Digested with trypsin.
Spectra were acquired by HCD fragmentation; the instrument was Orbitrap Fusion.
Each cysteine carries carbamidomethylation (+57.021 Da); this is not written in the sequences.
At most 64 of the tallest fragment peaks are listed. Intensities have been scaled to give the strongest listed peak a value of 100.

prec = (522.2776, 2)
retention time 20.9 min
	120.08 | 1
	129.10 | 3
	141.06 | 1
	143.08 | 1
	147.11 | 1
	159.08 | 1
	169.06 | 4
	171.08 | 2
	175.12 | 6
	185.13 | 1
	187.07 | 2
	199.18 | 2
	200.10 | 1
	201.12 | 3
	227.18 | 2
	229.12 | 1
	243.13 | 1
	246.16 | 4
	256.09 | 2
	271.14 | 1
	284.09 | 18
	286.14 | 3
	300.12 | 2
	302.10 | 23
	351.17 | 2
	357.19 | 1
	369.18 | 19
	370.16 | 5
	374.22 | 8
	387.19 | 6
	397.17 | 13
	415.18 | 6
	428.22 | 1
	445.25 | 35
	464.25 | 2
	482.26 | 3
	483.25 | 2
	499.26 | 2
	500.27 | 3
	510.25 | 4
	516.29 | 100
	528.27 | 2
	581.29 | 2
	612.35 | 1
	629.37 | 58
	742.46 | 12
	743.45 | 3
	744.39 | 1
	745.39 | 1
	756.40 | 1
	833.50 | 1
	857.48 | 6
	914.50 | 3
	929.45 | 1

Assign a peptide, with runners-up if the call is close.
EGDLLAAQAR
Match confidence: 0.99
Runners-up: none

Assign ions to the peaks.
[(175.12, "y1"), (246.16, "y2"), (374.22, "y3"), (445.25, "y4"), (516.29, "y5"), (629.37, "y6"), (742.46, "y7"), (857.48, "y8"), (914.50, "y9"), (187.07, "b2"), (302.10, "b3"), (415.18, "b4"), (528.27, "b5"), (357.19, "y3-NH3"), (428.22, "y4-NH3"), (612.35, "y6-NH3"), (169.06, "b2-H2O"), (284.09, "b3-H2O"), (397.17, "b4-H2O"), (510.25, "b5-H2O"), (581.29, "b6-H2O"), (159.08, "a2"), (387.19, "a4"), (500.27, "a5"), (143.08, "AA internal"), (185.13, "LA internal"), (199.18, "LL-CO internal"), (200.10, "AQ internal"), (201.12, "DL-CO internal"), (227.18, "LL internal"), (229.12, "DL internal"), (271.14, "AAQ internal"), (286.14, "GDL internal")]

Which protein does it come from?
Prelamin-A/C (Lmna, P48679), residues 124 to 133; it is shared, with other genes numbering 1.

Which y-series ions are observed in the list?
y1, y2, y3, y4, y5, y6, y7, y8 and y9.